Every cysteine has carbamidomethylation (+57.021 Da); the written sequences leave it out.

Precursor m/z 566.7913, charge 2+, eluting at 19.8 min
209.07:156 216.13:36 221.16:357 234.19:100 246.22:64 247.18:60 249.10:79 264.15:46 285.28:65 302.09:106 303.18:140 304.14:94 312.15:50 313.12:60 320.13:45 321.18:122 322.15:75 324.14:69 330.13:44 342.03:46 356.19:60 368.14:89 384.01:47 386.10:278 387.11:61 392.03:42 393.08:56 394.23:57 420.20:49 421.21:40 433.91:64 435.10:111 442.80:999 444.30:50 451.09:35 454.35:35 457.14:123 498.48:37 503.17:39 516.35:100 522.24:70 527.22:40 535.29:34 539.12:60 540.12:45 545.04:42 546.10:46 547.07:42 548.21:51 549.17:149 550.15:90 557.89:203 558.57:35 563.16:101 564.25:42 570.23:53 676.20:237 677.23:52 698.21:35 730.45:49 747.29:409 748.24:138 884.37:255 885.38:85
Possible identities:
- TFHALQNSSK	0.99
Modified residues: none
Monoisotopic mass: 1131.5673 Da
Bonds covered: 8 of 9
From protein: Toxin YqcG (yqcG, P45942)
Residues: 344-353
Observed mass: 1131.568 Da
Residues whose order the peaks leave open: S9-K10
Peaks accounted for:
442.80,y_8²⁺
747.29,y_7
221.16,a_2
386.10,b_3
884.37,y_8
676.20,y_6
557.89,precursor-H2O²⁺
303.18,y_3-H2O
748.24,y_7 iso1
457.14,b_4
321.18,y_3
435.10,y_4
563.16,y_5
234.19,y_2
516.35,y_9²⁺
368.14,b_3-H2O
885.38,y_8 iso1
249.10,b_2
387.11,b_3 iso1
570.23,b_5
677.23,y_6 iso1
564.25,y_5 iso1
216.13,y_2-H2O
698.21,b_6

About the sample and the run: The sample derives from Bacillus subtilis subsp. subtilis NCIB 3610 = ATCC 6051 = DSM 10. Sample conditions: strain: NCIB 3610; material: pellicle biofilm cells; time: 28 h. The proteins underwent trypsin digestion. Fragmentation method: HCD. Low-resolution MS/MS; allow 0.5 m/z on fragment masses.